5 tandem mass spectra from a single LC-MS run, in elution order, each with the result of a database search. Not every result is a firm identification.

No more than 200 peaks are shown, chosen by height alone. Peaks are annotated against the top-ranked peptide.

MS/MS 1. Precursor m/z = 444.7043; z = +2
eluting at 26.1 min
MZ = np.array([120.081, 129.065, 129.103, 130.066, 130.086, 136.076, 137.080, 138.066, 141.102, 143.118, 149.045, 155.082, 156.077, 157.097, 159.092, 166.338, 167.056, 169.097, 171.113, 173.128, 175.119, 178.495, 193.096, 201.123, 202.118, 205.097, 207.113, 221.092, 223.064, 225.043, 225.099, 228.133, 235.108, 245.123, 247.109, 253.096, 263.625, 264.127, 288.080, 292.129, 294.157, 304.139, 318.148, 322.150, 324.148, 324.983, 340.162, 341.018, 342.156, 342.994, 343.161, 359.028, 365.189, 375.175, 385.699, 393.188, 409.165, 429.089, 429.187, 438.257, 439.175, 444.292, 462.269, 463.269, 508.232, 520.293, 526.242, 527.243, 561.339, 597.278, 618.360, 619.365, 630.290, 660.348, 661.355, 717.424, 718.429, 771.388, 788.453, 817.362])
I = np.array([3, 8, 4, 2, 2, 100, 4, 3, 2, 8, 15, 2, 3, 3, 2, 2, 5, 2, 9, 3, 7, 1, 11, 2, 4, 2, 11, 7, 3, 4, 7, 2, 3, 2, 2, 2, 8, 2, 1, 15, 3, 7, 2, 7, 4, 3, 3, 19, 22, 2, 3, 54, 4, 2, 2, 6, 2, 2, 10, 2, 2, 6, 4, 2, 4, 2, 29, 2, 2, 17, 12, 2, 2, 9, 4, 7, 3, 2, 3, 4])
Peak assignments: 205.097 -> y1, 342.156 -> y2, 429.187 -> y3, 526.242 -> y4, 263.625 -> y4^2+, 597.278 -> y5, 817.362 -> y7, 129.065 -> b2, 292.129 -> b3, 324.148 -> y2-H2O, 508.232 -> y4-H2O, 141.102 -> int(AP-CO), 169.097 -> int(AP), 193.096 -> int(GY-CO), 207.113 -> int(YA-CO), 221.092 -> int(GY), 225.099 -> int(SH), 235.108 -> int(YA), 304.139 -> int(PSH-H2O), 322.150 -> int(PSH), 393.188 -> int(APSH), 136.076 -> immonium Y, 159.092 -> immonium W, 137.080 -> immonium Y isotope, 264.127 -> y4^2+ isotope, 343.161 -> y2 isotope, 527.243 -> y4 isotope
Rank 1: AGYAPSHW
How sure: 0.99
Backbone bonds with an ion: 7 of 7; Specificity: one end was not made by the enzyme; Order not fixed by the main ion series: none

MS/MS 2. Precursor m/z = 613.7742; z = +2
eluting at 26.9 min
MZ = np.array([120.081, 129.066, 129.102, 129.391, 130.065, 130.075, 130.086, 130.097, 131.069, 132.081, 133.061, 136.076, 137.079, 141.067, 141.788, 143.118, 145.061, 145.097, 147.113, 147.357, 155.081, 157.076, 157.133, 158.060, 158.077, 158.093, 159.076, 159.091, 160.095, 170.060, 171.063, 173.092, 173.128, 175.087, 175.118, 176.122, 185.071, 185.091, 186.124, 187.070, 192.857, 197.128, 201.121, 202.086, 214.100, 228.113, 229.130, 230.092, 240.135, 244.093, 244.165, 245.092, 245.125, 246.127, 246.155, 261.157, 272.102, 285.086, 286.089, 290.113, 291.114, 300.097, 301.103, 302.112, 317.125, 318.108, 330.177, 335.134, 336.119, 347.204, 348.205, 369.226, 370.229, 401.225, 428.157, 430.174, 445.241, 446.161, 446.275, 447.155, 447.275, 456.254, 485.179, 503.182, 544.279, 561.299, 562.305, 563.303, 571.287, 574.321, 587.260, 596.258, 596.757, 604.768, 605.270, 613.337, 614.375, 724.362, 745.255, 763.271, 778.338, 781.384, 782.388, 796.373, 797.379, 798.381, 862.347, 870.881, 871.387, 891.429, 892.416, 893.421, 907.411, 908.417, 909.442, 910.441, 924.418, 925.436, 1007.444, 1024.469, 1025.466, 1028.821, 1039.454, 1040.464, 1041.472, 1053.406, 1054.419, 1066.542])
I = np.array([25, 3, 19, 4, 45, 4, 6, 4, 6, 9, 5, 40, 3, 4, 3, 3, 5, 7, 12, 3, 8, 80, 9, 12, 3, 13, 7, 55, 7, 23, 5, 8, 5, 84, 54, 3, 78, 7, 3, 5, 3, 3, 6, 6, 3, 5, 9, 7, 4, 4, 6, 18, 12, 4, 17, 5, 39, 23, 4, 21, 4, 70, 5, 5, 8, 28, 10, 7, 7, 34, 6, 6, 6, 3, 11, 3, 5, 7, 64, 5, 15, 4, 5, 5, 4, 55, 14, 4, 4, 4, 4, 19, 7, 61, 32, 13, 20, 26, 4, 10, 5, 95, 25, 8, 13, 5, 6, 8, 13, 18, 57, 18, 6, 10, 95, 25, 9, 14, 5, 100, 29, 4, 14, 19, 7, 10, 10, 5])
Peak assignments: 175.118 -> y1, 246.155 -> y2, 347.204 -> y3, 446.275 -> y4, 561.299 -> y5, 724.362 -> y6, 781.384 -> y7, 909.442 -> y8, 1024.469 -> y9, 318.108 -> b2, 446.161 -> b3, 503.182 -> b4, 158.093 -> y1-NH3, 229.130 -> y2-NH3, 330.177 -> y3-NH3, 544.279 -> y5-NH3, 891.429 -> y8-H2O, 892.416 -> y8-NH3, 1007.444 -> y9-NH3, 300.097 -> b2-H2O, 428.157 -> b3-H2O, 485.179 -> b4-H2O, 763.271 -> b6-H2O, 175.087 -> a1, 290.113 -> a2, 604.768 -> precursor-H2O^2+, 145.097 -> int(TA-CO), 155.081 -> int(TA-H2O), 173.092 -> int(TA), 244.093 -> int(DQ), 336.119 -> int(GYD), 136.076 -> immonium Y, 159.091 -> immonium W, 137.079 -> immonium Y isotope, 160.095 -> immonium W isotope, 176.122 -> y1 isotope, 291.114 -> a2 isotope, 301.103 -> b2-H2O isotope, 348.205 -> y3 isotope, 447.275 -> y4 isotope, 562.305 -> y5 isotope, 605.270 -> precursor-H2O^2+ isotope, 782.388 -> y7 isotope, 893.421 -> y8-NH3 isotope, 910.441 -> y8 isotope, 1025.466 -> y9 isotope
Rank 1: W[+15.9949]DQGYDVTAR
How sure: 0.75

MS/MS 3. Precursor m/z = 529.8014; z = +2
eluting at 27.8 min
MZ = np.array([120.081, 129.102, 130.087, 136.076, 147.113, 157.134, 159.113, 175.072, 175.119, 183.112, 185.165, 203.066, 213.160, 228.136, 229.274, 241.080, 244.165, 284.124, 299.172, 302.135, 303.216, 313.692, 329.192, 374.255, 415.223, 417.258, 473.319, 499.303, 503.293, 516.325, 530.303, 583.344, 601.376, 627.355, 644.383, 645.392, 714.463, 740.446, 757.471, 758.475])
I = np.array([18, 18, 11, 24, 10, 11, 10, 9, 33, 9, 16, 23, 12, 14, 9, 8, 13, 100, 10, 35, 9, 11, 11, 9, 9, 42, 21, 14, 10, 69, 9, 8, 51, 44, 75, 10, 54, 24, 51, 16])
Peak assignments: 175.119 -> y1, 417.258 -> y3, 516.325 -> y4, 644.383 -> y5, 757.471 -> y6, 203.066 -> b2, 302.135 -> b3, 415.223 -> b4, 329.192 -> y2-NH3, 499.303 -> y4-NH3, 627.355 -> y5-NH3, 740.446 -> y6-NH3, 284.124 -> b3-H2O, 175.072 -> a2, 185.165 -> int(VL-CO), 213.160 -> int(VL), 228.136 -> int(QV), 299.172 -> int(QVA), 645.392 -> y5 isotope, 758.475 -> y6 isotope
Rank 1: DSVLQVAK[+43.0058]R
How sure: 0.85
Backbone bonds with an ion: 6 of 8; From protein: Early nodulin 1 (OLEA9_A004004, A0A8S0RAZ3); Order not fixed by the main ion series: D1-S2, A7-K8

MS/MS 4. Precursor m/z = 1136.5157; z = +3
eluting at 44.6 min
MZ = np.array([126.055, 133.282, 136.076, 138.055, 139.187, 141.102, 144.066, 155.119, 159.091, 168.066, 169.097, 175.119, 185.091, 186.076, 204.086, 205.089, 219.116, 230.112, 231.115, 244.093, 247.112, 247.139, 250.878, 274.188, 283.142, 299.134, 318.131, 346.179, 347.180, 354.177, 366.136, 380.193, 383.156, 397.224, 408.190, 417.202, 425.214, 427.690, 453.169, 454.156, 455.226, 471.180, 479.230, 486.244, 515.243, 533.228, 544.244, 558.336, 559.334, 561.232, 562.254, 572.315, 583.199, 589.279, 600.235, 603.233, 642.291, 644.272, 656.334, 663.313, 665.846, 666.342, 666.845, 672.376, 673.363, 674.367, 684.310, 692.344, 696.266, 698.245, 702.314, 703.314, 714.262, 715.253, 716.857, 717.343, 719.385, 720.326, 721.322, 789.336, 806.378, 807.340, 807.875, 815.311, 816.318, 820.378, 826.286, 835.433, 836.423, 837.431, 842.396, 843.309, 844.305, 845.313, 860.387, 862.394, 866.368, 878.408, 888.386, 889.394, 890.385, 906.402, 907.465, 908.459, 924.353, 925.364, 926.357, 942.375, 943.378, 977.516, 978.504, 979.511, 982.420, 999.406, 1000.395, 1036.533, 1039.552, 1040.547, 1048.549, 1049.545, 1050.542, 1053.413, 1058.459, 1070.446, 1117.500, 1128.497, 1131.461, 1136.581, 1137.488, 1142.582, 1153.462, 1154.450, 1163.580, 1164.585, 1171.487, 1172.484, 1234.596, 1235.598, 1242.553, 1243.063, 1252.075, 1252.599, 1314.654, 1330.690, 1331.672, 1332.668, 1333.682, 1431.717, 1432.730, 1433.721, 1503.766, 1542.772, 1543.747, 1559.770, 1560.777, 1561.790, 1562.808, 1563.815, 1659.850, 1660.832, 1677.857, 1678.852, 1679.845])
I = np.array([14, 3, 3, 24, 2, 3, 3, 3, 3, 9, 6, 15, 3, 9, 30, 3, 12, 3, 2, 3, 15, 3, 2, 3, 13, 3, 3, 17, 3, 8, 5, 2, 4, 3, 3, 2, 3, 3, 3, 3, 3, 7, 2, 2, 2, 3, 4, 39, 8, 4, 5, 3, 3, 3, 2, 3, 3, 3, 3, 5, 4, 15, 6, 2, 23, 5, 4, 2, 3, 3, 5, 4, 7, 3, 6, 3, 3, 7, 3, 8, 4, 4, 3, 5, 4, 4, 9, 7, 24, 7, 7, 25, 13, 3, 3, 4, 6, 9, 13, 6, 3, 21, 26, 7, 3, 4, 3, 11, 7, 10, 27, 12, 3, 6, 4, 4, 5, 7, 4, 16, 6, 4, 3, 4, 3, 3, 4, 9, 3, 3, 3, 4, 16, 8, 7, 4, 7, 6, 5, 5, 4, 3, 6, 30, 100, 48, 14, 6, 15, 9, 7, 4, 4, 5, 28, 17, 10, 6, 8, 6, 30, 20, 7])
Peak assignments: 175.119 -> y1, 274.188 -> y2, 558.336 -> y5, 673.363 -> y6, 836.423 -> y7, 907.465 -> y8, 978.504 -> y9, 1049.545 -> y10, 1163.580 -> y11, 1331.672 -> y13, 666.342 -> y13^2+, 1432.730 -> y14, 716.857 -> y14^2+, 1503.766 -> y15, 1560.777 -> y16, 1659.850 -> y17, 247.112 -> b2, 346.179 -> b3, 562.254 -> b5, 720.326 -> b7, 906.402 -> b8, 656.334 -> y6-NH3, 1314.654 -> y13-NH3, 1542.772 -> y16-H2O, 1543.747 -> y16-NH3, 544.244 -> b5-H2O, 702.314 -> b7-H2O, 888.386 -> b8-H2O, 219.116 -> a2, 878.408 -> a8, 141.102 -> int(PA-CO), 169.097 -> int(PA), 185.091 -> int(PS), 230.112 -> int(GAT), 244.093 -> int(EN), 283.142 -> int(PAN), 299.134 -> int(PSN), 318.131 -> int(SET), 354.177 -> int(PANA), 425.214 -> int(PANAA), 471.180 -> int(PSNGD), 136.076 -> immonium Y, 159.091 -> immonium W, 347.180 -> b3 isotope, 559.334 -> y5 isotope, 666.845 -> y13^2+ isotope, 674.367 -> y6 isotope, 703.314 -> b7-H2O isotope, 721.322 -> b7 isotope, 837.431 -> y7 isotope, 889.394 -> b8-H2O isotope, 979.511 -> y9 isotope, 1050.542 -> y10 isotope, 1164.585 -> y11 isotope, 1332.668 -> y13 isotope, 1333.682 -> y13 2nd isotope, 1561.790 -> y16 isotope
Rank 1: M[+15.9949]VVSETGWPSNGDENEVGATPANAAAYN[+0.9840]GNLVR
How sure: 0.99
Backbone bonds with an ion: 19 of 32; From protein: glucan endo-1,3-beta-D-glucosidase (OLEA9_A078014, A0A8S0UNL5); Order not fixed by the main ion series: M1-V2, S4-E5, T6-G7, P9-E16, P21-A22, G29-L31

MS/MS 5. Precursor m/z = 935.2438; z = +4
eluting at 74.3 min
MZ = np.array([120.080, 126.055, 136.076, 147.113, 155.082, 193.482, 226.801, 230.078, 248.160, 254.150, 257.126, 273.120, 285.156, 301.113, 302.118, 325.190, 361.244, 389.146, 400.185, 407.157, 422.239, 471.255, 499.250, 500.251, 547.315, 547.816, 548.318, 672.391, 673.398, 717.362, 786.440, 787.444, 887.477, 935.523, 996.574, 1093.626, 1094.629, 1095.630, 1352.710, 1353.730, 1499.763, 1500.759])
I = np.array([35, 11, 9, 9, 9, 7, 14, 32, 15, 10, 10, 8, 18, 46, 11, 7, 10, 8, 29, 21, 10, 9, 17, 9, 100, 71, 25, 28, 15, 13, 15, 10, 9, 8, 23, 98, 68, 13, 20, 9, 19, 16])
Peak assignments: 147.113 -> y1, 248.160 -> y2, 361.244 -> y3, 672.391 -> y6, 786.440 -> y7, 996.574 -> y9, 1093.626 -> y10, 547.315 -> y10^2+, 1352.710 -> y13, 1499.763 -> y14, 230.078 -> b2, 301.113 -> b3, 400.185 -> b4, 499.250 -> b5, 717.362 -> b7, 887.477 -> b9, 273.120 -> a3, 471.255 -> a5, 155.082 -> int(PG), 254.150 -> int(PGV), 257.126 -> int(ANA), 285.156 -> int(NAV), 325.190 -> int(PIN), 407.157 -> int(FGSD), 422.239 -> int(PPIN), 120.080 -> immonium F, 302.118 -> b3 isotope, 500.251 -> b5 isotope, 547.816 -> y10^2+ isotope, 548.318 -> y10^2+ 2nd isotope, 673.398 -> y6 isotope, 787.444 -> y7 isotope, 1094.629 -> y10 isotope, 1095.630 -> y10 2nd isotope, 1500.759 -> y14 isotope
Rank 1: N[+0.9840]NAVVFAGLSSQNPGVITIANAVFGSDPPINPDVLTK
How sure: 0.50
Lower-ranked matches: NN[+0.9840]AVVFAGLSSQNPGVITIANAVFGSDPPINPDVLTK (confidence 0.40)

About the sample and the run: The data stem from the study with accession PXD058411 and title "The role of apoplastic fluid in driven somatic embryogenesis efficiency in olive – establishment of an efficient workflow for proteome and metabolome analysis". Material from Olea europaea subsp. europaea was analysed. The proteins had been digested by trypsin. MS/MS acquired on Orbitrap Exploris 240.